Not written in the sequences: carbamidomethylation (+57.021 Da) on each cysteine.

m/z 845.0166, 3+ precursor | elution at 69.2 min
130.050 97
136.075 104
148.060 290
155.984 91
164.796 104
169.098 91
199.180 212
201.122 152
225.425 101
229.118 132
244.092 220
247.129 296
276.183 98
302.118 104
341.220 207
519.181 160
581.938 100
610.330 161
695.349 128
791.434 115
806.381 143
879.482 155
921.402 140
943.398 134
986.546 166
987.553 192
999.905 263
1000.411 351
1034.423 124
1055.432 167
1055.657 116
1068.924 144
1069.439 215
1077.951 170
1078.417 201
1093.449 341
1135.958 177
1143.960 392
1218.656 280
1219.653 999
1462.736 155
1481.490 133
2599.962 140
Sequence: LPGM(+15.99)EYVDGDFQCHAFDSSNVE
ID confidence: highly likely, 90%
Calculated monoisotopic mass: 2532.0210 Da; Error: +2.8 ppm; Matched intensity: 36%; Precursor neutral mass: 2532.028 Da; Order not fixed by the main ion series: L1-V7, G9-D10, F11-D17, S18-N20
Fragment annotation: 148.060 is y1 +E; 247.129 is y2 +V; 806.381 is b7; 921.402 is b8 +D; 1093.449 is b10 +GD; 999.905 is b17^2; 1143.960 is b20^2 +SSN; 130.050 is y1-H2O; 229.118 is y2-H2O; 1034.423 is b18-H2O^2; 1078.417 is b19-NH3^2; 302.118 is internal-PGM(+15.99); 136.075 is Y immonium; 1000.411 is b17^2 13C

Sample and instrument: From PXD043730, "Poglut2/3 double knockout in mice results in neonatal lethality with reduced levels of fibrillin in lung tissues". Sample from Mus musculus. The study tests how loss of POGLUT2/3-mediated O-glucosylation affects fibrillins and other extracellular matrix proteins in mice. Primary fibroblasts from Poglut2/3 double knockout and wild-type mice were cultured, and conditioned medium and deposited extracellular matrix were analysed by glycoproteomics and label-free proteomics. The peptides result from digestion with trypsin. How were the spectra acquired? On Q Exactive, using HCD.